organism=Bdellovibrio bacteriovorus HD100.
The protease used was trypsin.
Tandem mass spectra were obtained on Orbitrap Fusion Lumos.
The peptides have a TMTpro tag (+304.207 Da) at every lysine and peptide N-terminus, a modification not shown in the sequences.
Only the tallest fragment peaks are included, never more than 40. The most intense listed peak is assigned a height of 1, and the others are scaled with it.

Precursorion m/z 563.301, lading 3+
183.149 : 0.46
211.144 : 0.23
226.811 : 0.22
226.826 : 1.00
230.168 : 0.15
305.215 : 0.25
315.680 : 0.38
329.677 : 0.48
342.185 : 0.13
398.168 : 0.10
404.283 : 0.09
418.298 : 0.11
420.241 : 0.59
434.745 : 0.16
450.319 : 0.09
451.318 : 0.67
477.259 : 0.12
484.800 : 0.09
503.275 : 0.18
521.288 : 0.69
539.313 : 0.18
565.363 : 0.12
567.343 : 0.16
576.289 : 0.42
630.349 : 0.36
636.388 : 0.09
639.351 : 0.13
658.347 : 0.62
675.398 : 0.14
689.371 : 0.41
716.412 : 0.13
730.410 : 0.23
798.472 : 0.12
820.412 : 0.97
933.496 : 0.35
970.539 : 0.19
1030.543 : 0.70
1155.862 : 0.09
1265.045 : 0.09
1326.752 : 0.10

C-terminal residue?
It is arginine (R).

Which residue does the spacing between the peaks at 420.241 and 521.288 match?
The residue mass of threonine (T) is 101.048, which matches the gap of 101.047.

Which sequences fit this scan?
DTHPIMLGSWAR (firm, 99%)

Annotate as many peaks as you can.
576.289 y5 | 689.371 y6 | 820.412 y7 | 933.496 y8 | 1030.543 y9 | 420.241 b1 | 521.288 b2 | 658.347 b3 | 329.677 b3 2+ | 434.745 b5 2+ | 503.275 b2-H2O | 630.349 a3 | 183.149 int PI-CO | 211.144 int PI | 342.185 int PIM | 305.215 cleaved tag